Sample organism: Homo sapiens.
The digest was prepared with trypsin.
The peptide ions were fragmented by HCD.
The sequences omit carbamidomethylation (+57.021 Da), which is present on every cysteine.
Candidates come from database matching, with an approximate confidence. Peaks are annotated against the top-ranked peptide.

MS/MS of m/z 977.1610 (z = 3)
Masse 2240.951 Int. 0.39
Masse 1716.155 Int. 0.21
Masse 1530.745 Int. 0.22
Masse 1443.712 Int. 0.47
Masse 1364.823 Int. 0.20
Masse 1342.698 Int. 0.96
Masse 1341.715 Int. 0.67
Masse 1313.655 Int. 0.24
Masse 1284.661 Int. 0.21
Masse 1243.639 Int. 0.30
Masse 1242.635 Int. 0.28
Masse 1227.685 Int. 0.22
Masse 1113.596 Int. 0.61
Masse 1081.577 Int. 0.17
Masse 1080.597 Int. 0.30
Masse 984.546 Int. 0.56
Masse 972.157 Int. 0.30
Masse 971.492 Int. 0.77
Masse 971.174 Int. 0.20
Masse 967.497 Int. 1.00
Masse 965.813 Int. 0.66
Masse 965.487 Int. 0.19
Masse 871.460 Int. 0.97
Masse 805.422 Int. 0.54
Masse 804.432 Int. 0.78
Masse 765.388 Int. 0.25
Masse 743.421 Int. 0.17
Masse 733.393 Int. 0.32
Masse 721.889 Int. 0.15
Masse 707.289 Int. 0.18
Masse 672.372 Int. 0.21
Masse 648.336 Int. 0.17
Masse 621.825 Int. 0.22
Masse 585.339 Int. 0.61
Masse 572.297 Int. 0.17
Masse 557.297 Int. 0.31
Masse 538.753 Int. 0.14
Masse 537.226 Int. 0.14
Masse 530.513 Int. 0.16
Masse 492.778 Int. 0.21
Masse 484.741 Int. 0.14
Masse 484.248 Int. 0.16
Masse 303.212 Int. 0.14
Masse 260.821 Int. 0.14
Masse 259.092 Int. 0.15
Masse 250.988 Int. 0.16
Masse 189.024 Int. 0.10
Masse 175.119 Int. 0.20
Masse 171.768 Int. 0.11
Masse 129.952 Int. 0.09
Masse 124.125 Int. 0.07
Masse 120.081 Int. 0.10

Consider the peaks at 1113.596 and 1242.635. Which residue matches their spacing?
The spacing comes out at 129.039. That corresponds to glutamate (E), residue mass 129.043.

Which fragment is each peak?
967.497 is y8, 871.460 is b8, 804.432 is y7, 971.492 is p-NH3+++, 1341.715 is y12, 1113.596 is b10, 585.339 is b5, 984.546 is b9, 733.393 is y6, 557.297 is b10++, 1243.639 is b11 13C, 1080.597 is y9, 1242.635 is b11, 765.388 is y14++, 1313.655 is b12, 621.825 is b11++, 672.372 is b6, 1284.661 is y11, 492.778 is b9++, 175.119 is y1, 971.174 is p-H2O+++, 648.336 is b12-H2O++, 484.248 is y8++, 259.092 is int EE, 303.212 is y2, 120.081 is b2-NH3++

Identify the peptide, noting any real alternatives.
RVESISAQLEEASSTGGFLYAQNSTKR (prob. 0.99)

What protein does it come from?
Kv channel-interacting protein 4 (KCNIP4, Q6PIL6), residues 5 to 31.

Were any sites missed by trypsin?
2, located after R1 and K26.